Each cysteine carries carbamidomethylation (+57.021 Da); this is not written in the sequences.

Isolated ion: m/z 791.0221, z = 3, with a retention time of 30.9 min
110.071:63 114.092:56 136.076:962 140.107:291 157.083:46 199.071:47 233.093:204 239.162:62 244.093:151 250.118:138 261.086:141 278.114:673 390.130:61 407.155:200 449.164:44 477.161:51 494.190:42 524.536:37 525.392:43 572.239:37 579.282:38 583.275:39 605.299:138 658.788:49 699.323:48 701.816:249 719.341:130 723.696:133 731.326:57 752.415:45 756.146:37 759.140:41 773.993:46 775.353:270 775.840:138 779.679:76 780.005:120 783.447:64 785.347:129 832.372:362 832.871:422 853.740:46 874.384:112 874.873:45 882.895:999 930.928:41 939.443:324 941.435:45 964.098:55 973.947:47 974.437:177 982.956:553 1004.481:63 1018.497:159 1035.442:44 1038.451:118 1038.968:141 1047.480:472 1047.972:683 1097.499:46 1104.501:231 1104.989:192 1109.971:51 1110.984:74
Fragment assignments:
701.82	y13^2+
775.35	y14^2+
832.37	y15^2+
882.90	y16^2+
939.44	y17^2+
982.96	y18^2+
1047.48	y19^2+
1104.50	y20^2+
278.11	b2
407.16	b3
494.19	b4
114.09	y1-18
874.38	y16-17^2+
930.93	y17-17^2+
973.95	y18-18^2+
974.44	y18-17^2+
1038.97	y19-17^2+
261.09	b2-17
390.13	b3-17
477.16	b4-17
1038.45	b9-18
250.12	a2
785.35	prec-17^3+
244.09	int NE
110.07	immonium H
136.08	immonium Y
832.87	y15^2+ 13C
1047.97	y19^2+ 13C
Call: YNESLTNFSCHGKN[Deamidated]GTTNGRI, probability 0.70; or YNESLTNFSCHGKNGTTN[Deamidated]GRI, probability 0.20
The peaks do not settle the modification site.
Precursor neutral mass: 2370.044 Da

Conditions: The sample originates from Homo sapiens. Fragmentation type: HCD.